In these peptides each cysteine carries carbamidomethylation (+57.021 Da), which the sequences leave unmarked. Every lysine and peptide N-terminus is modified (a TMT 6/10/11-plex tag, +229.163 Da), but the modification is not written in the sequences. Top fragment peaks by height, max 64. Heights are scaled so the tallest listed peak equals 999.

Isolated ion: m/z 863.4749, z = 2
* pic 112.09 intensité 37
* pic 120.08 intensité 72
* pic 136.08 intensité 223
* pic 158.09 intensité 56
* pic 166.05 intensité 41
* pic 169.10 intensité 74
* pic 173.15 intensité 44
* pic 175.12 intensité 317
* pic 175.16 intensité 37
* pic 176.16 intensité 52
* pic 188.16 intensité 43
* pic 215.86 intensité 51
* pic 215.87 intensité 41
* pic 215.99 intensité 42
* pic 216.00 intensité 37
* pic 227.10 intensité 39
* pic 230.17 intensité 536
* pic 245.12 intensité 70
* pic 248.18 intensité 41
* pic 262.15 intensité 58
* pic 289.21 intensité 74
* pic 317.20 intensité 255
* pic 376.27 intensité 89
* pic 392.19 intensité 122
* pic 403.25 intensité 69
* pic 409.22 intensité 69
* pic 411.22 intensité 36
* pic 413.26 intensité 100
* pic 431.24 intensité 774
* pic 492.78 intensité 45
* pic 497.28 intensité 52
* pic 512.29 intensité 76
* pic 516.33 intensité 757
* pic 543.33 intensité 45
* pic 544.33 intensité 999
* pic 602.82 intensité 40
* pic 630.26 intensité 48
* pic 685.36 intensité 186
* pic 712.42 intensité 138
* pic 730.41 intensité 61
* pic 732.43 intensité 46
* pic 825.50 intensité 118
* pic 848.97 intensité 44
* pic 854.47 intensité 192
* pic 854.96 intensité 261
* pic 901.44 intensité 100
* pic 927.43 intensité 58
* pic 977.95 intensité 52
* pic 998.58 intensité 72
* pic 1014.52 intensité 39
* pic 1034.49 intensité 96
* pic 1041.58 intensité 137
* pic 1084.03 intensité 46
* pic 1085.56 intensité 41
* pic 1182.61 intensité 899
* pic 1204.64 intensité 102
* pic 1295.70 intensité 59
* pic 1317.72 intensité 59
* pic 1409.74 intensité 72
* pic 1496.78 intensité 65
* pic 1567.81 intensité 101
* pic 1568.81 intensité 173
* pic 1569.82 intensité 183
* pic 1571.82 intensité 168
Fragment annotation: 175.12 (y1+); 262.15 (y2+); 409.22 (y3+); 685.36 (y5+); 901.44 (y7+); 1014.52 (y8+); 1085.56 (y9+); 1182.61 (y10+); 1295.70 (y11+); 1409.74 (y12+); 317.20 (b1+); 431.24 (b2+); 544.33 (b3+); 712.42 (b5+); 825.50 (b6+); 1041.58 (b8+); 1204.64 (b9+); 1317.72 (b10+); 158.09 (y1-NH3+); 245.12 (y2-NH3+); 392.19 (y3-NH3+); 289.21 (a1+); 403.25 (a2+); 516.33 (a3+); 854.47 (precursor-H2O++); 854.96 (precursor-NH3++); 169.10 (internal PA); 112.09 (R-NH3 immonium); 120.08 (F immonium); 136.08 (Y immonium); 230.17 (cleaved tag)
Ranking:
  SNIPAISEYIFSR (confidence 99%)
Modified residues: only the fixed ones
Error: +3.0 ppm
Intensity explained: 76%
Cleavages seen: 11 of 12
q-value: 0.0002
Residues the ladder does not order: S7-E8

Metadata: Species of origin: Oceanidesulfovibrio marinus. The sample: run type: fraction series; strain: CS1; material: cells. Cleaved with trypsin. Measured on Q Exactive Plus (HCD).